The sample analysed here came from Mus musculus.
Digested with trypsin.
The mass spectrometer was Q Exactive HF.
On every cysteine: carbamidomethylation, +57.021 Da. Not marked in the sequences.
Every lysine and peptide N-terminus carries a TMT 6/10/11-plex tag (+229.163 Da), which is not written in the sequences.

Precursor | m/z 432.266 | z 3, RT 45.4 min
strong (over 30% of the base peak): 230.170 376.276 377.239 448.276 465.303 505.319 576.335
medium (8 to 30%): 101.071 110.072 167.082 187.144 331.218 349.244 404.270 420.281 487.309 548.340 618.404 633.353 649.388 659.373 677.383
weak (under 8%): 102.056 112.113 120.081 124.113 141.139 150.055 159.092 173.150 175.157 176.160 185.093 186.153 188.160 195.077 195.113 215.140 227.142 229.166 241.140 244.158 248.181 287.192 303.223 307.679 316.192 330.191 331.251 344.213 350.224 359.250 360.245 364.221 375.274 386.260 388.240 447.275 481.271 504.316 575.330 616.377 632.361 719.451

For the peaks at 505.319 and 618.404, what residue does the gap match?
A gap of 113.085 fits leucine or isoleucine (L/I), residue mass 113.084.

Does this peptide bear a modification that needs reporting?
No reportable modification.

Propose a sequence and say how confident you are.
FAQTLEK [0.99]

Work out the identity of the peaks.
101.071	imm. Q
102.056	imm. E
120.081	imm. F
187.144	internal TL-CO
215.140	internal TL
230.170	intact tag
244.158	y2-H2O++
349.244	a1
359.250	y1-NH3
376.276	y1
377.239	b1
420.281	a2
448.276	b2
487.309	y2-H2O
505.319	y2
548.340	a3
576.335	b3
618.404	y3
649.388	a4
659.373	b4-H2O
677.383	b4
719.451	y4

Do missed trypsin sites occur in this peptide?
Count: 0.

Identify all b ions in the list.
b1, b2, b3 and b4.

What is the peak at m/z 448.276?
m/z 448.276 corresponds to b2, i.e. the first 2 residues (FA), charge 1+.